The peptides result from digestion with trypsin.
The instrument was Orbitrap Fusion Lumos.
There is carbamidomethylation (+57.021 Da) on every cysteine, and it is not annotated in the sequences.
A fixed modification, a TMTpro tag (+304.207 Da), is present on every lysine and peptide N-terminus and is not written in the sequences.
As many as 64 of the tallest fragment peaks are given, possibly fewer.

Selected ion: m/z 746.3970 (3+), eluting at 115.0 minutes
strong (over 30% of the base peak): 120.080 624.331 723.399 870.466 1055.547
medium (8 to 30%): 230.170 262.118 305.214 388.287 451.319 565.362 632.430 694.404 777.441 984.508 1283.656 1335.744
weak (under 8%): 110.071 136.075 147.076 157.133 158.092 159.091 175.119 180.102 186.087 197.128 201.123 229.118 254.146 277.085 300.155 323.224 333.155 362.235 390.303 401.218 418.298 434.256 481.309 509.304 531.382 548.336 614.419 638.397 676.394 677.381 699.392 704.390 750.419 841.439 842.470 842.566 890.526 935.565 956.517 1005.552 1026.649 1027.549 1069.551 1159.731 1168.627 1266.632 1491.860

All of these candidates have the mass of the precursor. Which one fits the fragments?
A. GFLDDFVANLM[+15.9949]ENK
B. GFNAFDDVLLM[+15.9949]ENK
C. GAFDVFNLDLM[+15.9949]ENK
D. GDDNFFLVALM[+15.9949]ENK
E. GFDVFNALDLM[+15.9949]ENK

Option E, GFDVFNALDLM[+15.9949]ENK. b and y ions matched in the spectrum: 7 for A, 7 for B, 9 for C, 6 for D and 14 for E.

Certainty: very strong
Fragment assignments:
120.080	imm F
158.092	int NA-CO
186.087	int NA
201.123	int LD-CO
229.118	int LD
262.118	int FN
277.085	int M[+15.9949]E
300.155	int ALD
305.214	whole tag
333.155	int FNA
362.235	b1
451.319	y1
481.309	a2
509.304	b2
548.336	y2-NH3
565.362	y2
624.331	b3
676.394	y3-H2O
677.381	y3-NH3
694.404	y3
723.399	b4
777.441	y4-CH4SO
841.439	y4
842.470	a5
870.466	b5
890.526	y5-CH4SO
956.517	a6
984.508	b6
1005.552	y6-CH4SO
1027.549	a7
1055.547	b7
1069.551	y6
1168.627	b8
1266.632	b9-NH3
1283.656	b9